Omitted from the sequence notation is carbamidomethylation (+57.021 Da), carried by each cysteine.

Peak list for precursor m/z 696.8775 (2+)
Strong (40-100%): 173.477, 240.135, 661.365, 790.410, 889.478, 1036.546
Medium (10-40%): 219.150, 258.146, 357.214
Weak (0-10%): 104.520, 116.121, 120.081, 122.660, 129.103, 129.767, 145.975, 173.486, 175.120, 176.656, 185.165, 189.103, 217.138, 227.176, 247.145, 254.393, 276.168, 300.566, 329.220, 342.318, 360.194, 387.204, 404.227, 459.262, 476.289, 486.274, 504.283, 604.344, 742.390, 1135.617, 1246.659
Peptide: GSLVFVEGSLQTR
P(correct): 0.99
Alternatives: none close
Formula: C61H101N17O20
Calculated mass: 1391.7409 Da
Cleavages seen: 9 of 12
Protein: Single-stranded DNA-binding protein (ssb, Q729X5)
Location: 70-82
Protein's organism: Nitratidesulfovibrio vulgaris
Marked peaks: imm. F at 120.081 | y1 at 175.120 | internal VF-CO at 219.150 | b3-H2O at 240.135 | internal VF at 247.145 | b3 at 258.146 | y2 at 276.168 | a4 at 329.220 | b4 at 357.214 | y3-NH3 at 387.204 | y3 at 404.227 | a5 at 476.289 | b5-H2O at 486.274 | b5 at 504.283 | y5 at 604.344 | y6 at 661.365 | y7 at 790.410 | y8 at 889.478 | y9 at 1036.546 | y10 at 1135.617

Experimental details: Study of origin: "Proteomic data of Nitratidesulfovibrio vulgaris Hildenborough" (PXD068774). The biological source of the sample is Nitratidesulfovibrio vulgaris str. Hildenborough. Recorded for this sample: strain: Hildenborough DSM 644; material: whole cell pellet; treatment: no sulfamethoxazole; dose: 0 µM; medium: hydrogen, acetate, sulfate; time: day 31, late stationary phase; extract: tryptic digest of crude extract. Digestion was done with trypsin. How were the spectra acquired? On Orbitrap Fusion, using HCD.